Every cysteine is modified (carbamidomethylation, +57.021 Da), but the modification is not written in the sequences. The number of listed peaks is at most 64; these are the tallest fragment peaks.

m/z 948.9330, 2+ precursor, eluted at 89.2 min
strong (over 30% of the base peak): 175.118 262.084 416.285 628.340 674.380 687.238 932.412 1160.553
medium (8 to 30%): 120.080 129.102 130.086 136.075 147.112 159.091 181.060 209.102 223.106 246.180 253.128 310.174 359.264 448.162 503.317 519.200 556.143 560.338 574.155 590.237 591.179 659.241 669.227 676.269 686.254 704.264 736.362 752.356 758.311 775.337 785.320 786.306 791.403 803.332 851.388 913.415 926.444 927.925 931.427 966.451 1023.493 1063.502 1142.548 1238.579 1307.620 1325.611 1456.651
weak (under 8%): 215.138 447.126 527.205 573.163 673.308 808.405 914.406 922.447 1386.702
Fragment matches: 147.112 = y1+ +K, 310.174 = y2+ +Y, 752.356 = y7+, 966.451 = y9+ +DV, 1063.502 = y10+ +P, 1160.553 = y11+ +P, 1307.620 = y12+ +F, 262.084 = b2+ +NM(+15.99), 448.162 = b3+ +W, 519.200 = b4+ +A, 590.237 = b5+ +A, 129.102 = y1-H2O+, 130.086 = y1-NH3+, 1142.548 = y11-H2O+, 673.308 = b6-CH4SO+, 120.080 = imm F, 136.075 = imm Y, 159.091 = imm W
Proposed peptide: NM(+15.99)WAAFPPDVGGNVDYK
Match confidence: 0.99
PTMs: oxidation on M2
Error: +0.1 ppm
Matched intensity: 35%
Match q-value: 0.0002
Neutral mass: 1895.851 Da

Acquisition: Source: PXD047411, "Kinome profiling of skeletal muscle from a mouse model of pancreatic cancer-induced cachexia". The sample derives from Mus musculus. Sample details: strain: C57BL/6J; material: quadriceps muscle; extract: multiplexed kinase inhibitor bead enrichment. Protein digestion was performed with trypsin. Instrument: Q Exactive HF, HCD.